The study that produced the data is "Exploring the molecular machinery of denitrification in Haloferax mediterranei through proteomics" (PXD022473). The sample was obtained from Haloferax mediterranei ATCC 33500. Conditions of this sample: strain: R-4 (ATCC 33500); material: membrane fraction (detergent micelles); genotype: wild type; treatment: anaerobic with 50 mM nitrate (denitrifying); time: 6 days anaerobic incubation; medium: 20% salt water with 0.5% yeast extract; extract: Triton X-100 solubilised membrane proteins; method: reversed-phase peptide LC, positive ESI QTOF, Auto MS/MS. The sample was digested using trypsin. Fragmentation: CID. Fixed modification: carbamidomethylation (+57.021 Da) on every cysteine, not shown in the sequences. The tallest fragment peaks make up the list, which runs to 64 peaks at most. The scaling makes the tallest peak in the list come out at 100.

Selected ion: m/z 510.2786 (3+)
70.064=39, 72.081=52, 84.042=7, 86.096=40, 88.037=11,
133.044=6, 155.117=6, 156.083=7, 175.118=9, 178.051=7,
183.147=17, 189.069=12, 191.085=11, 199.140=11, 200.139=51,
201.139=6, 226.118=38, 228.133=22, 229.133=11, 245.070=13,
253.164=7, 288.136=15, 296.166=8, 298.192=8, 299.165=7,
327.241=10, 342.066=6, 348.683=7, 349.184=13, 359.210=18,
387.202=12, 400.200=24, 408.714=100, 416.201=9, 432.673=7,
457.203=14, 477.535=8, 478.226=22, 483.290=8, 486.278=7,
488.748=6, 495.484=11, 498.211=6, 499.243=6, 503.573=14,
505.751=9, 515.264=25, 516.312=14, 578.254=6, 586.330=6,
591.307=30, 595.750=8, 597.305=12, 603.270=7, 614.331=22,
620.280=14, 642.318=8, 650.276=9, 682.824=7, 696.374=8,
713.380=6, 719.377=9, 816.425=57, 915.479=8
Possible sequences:
1) NIMGVVVPQIESSR (confident)
Precursor mass error: +4.0 ppm
Intensity explained: 62%
Cleavages seen: 10 of 13
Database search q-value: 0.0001
Taxon: Haloferax mediterranei
Measured neutral mass: 1527.814 Da
Order taken from the database: N1-I2, M3-G4
Ions assigned: 175.118 y1; 349.184 y3; 478.226 y4; 591.307 y5; 719.377 y6; 816.425 y7; 408.714 y7++; 915.479 y8; 228.133 b2; 416.201 b4; 515.264 b5; 614.331 b6; 400.200 y7-NH3++; 597.305 b6-NH3; 696.374 b7-NH3; 200.139 a2; 189.069 int MG; 226.118 int PQ; 288.136 int MGV; 70.064 immonium P; 72.081 immonium V; 86.096 immonium L/I